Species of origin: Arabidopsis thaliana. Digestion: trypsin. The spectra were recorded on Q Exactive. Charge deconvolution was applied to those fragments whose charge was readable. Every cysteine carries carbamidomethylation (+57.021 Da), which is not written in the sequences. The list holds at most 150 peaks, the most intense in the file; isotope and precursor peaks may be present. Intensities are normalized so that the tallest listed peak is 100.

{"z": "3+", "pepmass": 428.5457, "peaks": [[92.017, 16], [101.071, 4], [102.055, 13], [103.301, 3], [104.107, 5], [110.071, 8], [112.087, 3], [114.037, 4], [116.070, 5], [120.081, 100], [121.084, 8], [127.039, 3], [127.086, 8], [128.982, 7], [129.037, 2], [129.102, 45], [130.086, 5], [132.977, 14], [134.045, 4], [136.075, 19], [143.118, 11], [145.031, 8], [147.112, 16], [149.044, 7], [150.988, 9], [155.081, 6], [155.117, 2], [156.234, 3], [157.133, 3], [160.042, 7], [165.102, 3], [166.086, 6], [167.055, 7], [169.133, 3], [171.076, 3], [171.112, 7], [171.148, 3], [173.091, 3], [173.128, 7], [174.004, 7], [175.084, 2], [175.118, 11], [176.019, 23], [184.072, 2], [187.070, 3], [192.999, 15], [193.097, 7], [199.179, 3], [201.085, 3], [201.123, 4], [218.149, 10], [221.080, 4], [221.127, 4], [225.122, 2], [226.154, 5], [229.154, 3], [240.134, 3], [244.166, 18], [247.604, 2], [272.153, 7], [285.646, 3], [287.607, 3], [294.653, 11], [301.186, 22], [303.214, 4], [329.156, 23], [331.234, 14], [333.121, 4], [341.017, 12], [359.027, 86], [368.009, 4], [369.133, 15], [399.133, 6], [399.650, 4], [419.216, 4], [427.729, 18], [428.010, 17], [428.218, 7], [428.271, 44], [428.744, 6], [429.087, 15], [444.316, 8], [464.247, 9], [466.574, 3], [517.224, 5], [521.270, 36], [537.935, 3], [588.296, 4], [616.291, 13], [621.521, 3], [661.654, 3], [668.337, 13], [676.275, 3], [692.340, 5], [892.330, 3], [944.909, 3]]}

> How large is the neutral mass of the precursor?
1282.615 Da, which is the difference m/z − 1.00728 multiplied by 3.

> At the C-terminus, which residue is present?
Lysine, written K.

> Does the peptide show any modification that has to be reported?
No, there is none to report.

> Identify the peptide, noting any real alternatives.
GSEKDVFGYGPK, 99%

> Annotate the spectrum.
102.055 [imm(E)], 120.081 [imm(F)], 121.084 [imm(F) 13C], 129.102 [y1-H2O], 130.086 [y1-NH3], 136.075 [imm(Y)], 147.112 [y1], 226.154 [y2-H2O], 244.166 [y2], 301.186 [y3], 464.247 [y4], 517.224 [b5], 521.270 [y5], 588.296 [a6], 616.291 [b6], 668.337 [y6]

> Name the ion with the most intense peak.
The peak at m/z 120.081 belongs to imm(F), i.e. the immonium ion of phenylalanine.

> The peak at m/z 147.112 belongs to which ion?
The signal at m/z 147.112 corresponds to y1, namely the last residue (K), charge 1+.